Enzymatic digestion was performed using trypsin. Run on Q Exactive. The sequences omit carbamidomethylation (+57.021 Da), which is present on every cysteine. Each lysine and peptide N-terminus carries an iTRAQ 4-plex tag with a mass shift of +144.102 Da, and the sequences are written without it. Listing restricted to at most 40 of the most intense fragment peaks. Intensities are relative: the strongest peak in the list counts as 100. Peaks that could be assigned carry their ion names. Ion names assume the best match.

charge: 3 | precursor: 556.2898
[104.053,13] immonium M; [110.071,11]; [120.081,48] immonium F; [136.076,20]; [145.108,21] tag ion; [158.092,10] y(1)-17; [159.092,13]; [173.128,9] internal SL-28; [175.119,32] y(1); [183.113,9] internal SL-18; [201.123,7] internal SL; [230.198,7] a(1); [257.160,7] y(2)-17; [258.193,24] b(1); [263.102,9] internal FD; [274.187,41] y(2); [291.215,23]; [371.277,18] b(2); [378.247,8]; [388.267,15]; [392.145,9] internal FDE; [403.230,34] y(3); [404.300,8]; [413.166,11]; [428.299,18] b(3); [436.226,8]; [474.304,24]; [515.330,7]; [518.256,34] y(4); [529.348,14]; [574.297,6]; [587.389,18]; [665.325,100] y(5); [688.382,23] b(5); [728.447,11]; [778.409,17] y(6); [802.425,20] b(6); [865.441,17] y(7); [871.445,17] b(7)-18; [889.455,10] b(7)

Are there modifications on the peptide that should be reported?
None.

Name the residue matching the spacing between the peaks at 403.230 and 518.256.
That is a gap of 115.026, so it matches aspartate (D) (residue mass 115.027).

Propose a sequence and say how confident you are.
LIGEMNSLFDEVR [0.99]

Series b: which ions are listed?
b1, b2, b3, b5, b6 and b7.